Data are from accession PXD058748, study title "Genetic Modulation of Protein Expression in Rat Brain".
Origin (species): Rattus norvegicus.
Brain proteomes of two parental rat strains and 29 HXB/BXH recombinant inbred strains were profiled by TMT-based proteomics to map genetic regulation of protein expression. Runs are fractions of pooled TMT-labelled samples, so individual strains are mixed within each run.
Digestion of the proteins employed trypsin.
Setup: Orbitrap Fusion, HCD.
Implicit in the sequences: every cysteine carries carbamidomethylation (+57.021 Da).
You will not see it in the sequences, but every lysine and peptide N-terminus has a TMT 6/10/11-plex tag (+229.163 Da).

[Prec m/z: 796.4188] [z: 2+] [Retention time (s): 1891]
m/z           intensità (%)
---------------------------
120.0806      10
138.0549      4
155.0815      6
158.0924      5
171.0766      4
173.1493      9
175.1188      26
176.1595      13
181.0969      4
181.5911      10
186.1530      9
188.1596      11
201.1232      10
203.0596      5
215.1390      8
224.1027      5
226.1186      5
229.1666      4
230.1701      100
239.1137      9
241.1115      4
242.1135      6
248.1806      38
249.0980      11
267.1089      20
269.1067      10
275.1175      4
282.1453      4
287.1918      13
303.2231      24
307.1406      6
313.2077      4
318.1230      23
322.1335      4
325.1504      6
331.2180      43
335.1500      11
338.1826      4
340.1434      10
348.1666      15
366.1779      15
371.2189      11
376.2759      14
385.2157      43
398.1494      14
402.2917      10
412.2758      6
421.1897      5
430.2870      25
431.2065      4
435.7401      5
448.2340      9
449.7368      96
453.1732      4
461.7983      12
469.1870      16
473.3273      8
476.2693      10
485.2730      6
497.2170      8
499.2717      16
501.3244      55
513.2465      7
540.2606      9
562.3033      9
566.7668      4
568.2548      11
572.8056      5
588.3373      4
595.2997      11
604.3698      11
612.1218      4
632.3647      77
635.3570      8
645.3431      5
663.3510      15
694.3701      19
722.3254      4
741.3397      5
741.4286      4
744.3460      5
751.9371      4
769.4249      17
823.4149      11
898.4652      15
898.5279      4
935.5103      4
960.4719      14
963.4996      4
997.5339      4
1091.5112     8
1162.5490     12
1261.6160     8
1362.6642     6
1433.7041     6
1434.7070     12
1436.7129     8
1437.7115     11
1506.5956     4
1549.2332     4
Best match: TVAMHEVFLCR, probability 99%
Calculated monoisotopic mass: 1590.8213 Da
Precursor mass error: +1.1 ppm
Intensity explained: 68%
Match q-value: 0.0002
Taxon: Rattus norvegicus
Neutral mass: 1590.823 Da
Marked peaks:
y1	175.1188
y2	335.1500
y3	448.2340
y4	595.2997
y5	694.3701
y6	823.4149
y7	960.4719
y8	1091.5112
y9	1162.5490
y10	1261.6160
b1	331.2180
b2	430.2870
b3	501.3244
b4	632.3647
b5	769.4249
b5^2	385.2157
b6	898.4652
b6^2	449.7368
b7	997.5339
b7^2	499.2717
b8^2	572.8056
y1-NH3	158.0924
y2-NH3	318.1230
y3-NH3	431.2065
b2-H2O	412.2758
a1	303.2231
a2	402.2917
a3	473.3273
a4	604.3698
a5	741.4286
int(HE-CO)	239.1137
int(MH-CO)	241.1115
int(HE-H2O)	249.0980
int(HE)	267.1089
int(MH)	269.1067
int(AMH)	340.1434
int(HEV-H2O)	348.1666
int(HEV)	366.1779
int(MHE)	398.1494
int(FLC)	421.1897
int(AMHE)	469.1870
int(MHEV)	497.2170
int(HEVF)	513.2465
imm. F	120.0806
tag ion	230.1701